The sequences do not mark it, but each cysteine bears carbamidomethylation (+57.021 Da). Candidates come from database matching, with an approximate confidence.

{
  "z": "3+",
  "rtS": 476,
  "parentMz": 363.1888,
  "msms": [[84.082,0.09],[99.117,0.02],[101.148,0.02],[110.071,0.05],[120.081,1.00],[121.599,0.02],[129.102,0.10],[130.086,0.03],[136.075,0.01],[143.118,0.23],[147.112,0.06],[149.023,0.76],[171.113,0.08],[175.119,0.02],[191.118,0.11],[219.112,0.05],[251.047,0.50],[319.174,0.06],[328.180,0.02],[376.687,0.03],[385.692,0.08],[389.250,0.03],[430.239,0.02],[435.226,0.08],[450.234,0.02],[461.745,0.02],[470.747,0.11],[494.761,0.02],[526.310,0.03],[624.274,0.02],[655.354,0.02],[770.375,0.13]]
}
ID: FAVDEHNKK, almost certain
Mods: none
Formula: C48H74N14O15
Mass error: -1.1 ppm
Intensity explained: 63%
Bond coverage: 7 of 8
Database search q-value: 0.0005
Order taken from the database: N7-K8
Interpreted peaks: 120.081 imm(F), 143.118 internal-AV-CO, 770.375 y6, 470.747 y8^2, 191.118 a2, 129.102 y1-H2O, 84.082 imm(K-NH3), 435.226 y7^2, 385.692 y6^2, 171.113 internal-AV, 147.112 y1, 319.174 y5-H2O^2, 219.112 b2, 110.071 imm(H), 526.310 y4, 130.086 y1-NH3, 376.687 y6-H2O^2, 389.250 y3, 328.180 y5^2, 461.745 y8-H2O^2, 655.354 y5

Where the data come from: The proteins had been digested by trypsin. Mass spectrometer: Q Exactive HF.